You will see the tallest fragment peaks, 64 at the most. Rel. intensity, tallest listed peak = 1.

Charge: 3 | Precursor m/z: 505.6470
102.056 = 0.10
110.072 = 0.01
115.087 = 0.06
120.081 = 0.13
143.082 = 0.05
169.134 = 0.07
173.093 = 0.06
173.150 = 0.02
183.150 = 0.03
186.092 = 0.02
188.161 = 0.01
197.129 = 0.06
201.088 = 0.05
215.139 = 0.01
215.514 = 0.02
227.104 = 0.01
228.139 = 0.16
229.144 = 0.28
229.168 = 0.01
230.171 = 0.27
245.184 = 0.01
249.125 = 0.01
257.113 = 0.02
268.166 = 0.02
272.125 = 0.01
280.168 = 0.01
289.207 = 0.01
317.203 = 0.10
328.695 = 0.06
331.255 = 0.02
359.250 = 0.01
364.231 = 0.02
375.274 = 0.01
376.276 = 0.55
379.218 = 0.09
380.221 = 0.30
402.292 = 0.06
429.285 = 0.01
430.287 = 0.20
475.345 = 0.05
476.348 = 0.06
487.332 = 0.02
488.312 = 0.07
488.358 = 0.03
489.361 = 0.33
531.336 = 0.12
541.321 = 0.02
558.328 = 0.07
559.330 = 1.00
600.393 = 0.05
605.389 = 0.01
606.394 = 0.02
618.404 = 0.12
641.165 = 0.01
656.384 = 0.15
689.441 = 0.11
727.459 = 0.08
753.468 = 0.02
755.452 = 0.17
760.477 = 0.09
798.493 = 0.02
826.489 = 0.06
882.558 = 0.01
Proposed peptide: (tmt)-SLEPVAAELK(tmt)
Estimated probability: 0.99
PTMs: a TMT 6/10/11-plex tag on the N-terminus and a TMT 6/10/11-plex tag on K10 | Monoisotopic mass: 1513.9121 Da | Matched intensity: 71% | Cleavages seen: 9 of 9 | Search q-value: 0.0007 | Protein's organism: Mus musculus | Neutral mass: 1513.919 Da | Order not fixed by the main ion series: none
Interpreted peaks: 102.06: immonium E | 115.09: int. AA-CO | 143.08: int. AA | 169.13: int. PV-CO | 173.09: int. AE-CO | 197.13: int. PV | 201.09: int. AE | 227.10: int. EP | 230.17: intact tag | 245.18: y2++ | 268.17: int. PVA | 272.13: int. AAE | 289.21: a1+ | 317.20: b1+ | 359.25: y1-NH3+ | 376.28: y1+ | 402.29: a2+ | 430.29: b2+ | 489.36: y2+ | 531.34: a3+ | 541.32: b3-H2O+ | 559.33: b3+ | 600.39: y3-H2O+ | 618.40: y3+ | 656.38: b4+ | 689.44: y4+ | 727.46: a5+ | 755.45: b5+ | 760.48: y5+ | 798.49: a6+ | 826.49: b6+

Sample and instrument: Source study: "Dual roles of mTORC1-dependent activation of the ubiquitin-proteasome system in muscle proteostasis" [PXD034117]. The sample was sourced from Mus musculus. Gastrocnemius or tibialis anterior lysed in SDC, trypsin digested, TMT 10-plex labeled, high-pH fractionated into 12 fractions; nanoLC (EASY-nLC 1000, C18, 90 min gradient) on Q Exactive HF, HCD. The sample: material: skeletal muscle. The digesting enzyme was trypsin. For these measurements the instrument was Q Exactive HF.